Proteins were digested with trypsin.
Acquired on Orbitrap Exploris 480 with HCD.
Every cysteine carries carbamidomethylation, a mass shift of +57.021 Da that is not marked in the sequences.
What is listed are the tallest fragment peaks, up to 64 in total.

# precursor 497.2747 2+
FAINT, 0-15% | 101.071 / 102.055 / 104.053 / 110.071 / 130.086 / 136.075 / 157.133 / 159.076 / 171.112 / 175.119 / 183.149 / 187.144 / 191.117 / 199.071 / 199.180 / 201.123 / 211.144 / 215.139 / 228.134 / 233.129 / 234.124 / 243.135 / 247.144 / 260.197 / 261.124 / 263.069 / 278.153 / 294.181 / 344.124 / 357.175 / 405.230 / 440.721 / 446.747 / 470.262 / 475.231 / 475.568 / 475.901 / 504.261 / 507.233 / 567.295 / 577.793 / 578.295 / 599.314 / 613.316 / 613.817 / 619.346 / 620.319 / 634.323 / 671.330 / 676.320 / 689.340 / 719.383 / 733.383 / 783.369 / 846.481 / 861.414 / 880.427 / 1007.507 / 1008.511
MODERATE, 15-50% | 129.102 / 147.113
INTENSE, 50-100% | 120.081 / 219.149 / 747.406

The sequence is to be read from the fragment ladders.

The precursor ion at m/z 497.2747 carries charge 2+, so its neutral mass is 992.535 Da.

y ladder, read from the C-terminal end, beginning with water plus a proton (19.018):
y1 147.113: +128.095 = K
y2 278.153: +131.040 = M
y(n) 634.323: +356.170 = an open gap
y(n) 747.406: +113.083 = L/I
y(n) 846.481: +99.075 = V
From the last y ion to the intact peptide (MH+): 147.06 = F

Putting the steps together: FVL<356.170>MK. This is not a full sequence. Mass does not tell L from I, so L stands for either.

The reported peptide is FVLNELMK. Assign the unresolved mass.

- NEL: calculated 356.170, observed 356.170
Whole peptide: calculated 992.536 Da, measured 992.535.

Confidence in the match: 99%
Marked peaks:
- 102.055: imm. E
- 104.053: imm. M
- 120.081: imm. F
- 129.102: y1-H2O
- 130.086: y1-NH3
- 147.113: y1
- 215.139: EL-CO internal
- 219.149: a2
- 228.134: LN internal
- 243.135: EL internal
- 247.144: b2
- 261.124: y2-NH3
- 278.153: y2
- 357.175: LNE internal
- 470.262: LNEL internal
- 634.323: y5
- 747.406: y6
- 846.481: y7